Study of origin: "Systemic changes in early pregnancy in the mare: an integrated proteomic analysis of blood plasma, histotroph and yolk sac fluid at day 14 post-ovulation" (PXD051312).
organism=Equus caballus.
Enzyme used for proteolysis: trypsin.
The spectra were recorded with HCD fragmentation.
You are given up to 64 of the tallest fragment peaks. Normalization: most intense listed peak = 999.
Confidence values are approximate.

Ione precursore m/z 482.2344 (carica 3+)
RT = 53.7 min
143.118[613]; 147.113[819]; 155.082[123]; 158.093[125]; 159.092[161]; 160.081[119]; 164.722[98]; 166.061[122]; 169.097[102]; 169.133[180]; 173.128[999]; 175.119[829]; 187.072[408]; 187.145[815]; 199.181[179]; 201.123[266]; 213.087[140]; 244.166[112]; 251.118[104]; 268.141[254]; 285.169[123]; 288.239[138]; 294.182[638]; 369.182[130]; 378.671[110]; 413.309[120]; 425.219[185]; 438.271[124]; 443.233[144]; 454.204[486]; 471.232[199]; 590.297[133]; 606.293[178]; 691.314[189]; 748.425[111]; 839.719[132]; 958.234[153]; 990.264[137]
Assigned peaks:
y(1): 147.113
y(2): 294.182
y(3): 425.219
b(2): 285.169
b(4): 471.232
b(6): 691.314
b(8)++: 454.204
y(6)-NH3++: 369.182
b(2)-NH3: 268.141
a(4): 443.233
Peptide candidates: {"QREGYGESIMFK": "99%"}
Mods: none
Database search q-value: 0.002
Species: Equus caballus
Observed mass: 1443.681 Da